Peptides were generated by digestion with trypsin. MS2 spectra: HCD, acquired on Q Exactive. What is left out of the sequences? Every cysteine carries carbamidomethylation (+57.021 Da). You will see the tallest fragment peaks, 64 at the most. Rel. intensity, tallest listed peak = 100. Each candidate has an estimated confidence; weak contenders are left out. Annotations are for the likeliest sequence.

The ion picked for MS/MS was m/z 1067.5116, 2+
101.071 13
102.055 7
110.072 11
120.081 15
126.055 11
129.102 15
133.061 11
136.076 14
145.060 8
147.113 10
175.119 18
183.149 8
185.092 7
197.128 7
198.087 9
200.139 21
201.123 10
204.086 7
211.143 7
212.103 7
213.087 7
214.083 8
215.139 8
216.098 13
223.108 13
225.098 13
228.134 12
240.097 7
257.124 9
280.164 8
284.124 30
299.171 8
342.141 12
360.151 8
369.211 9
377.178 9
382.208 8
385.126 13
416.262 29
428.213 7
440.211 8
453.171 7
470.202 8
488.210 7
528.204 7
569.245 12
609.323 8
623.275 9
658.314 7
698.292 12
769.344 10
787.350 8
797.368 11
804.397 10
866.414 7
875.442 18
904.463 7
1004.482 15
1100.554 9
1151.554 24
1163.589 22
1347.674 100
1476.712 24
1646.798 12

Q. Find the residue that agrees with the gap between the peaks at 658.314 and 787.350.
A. A residue mass of 129.043, that of glutamate (E), matches the observed gap of 129.036.

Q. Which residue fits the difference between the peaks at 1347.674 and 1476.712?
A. Between the peaks lies a gap of 129.038, matching glutamate (E), for which the residue mass is 129.043.

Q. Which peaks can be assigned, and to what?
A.
175.119  y1 +R
416.262  y3 +QL
804.397  y6 +CLD
875.442  y7 +A
1004.482  y8 +E
1151.554  y9 +F
1347.674  y11 +PV
1476.712  y12 +E
145.060  b2 +SG
360.151  b4 +SQ
488.210  b5 +Q
658.314  b7 +GL
787.350  b8 +E
214.083  b3-H2O
342.141  b4-H2O
470.202  b5-H2O
528.204  b6-NH3
769.344  b8-H2O
197.128  int(PV)
198.087  int(SQ-H2O)
216.098  int(SQ)
257.124  int(QQ)
299.171  int(QGL)
428.213  int(QGLE)
101.071  imm(Q)
102.055  imm(E)
120.081  imm(F)

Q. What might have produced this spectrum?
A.
  SGSQQGLEPVFEACLDQLR, 99%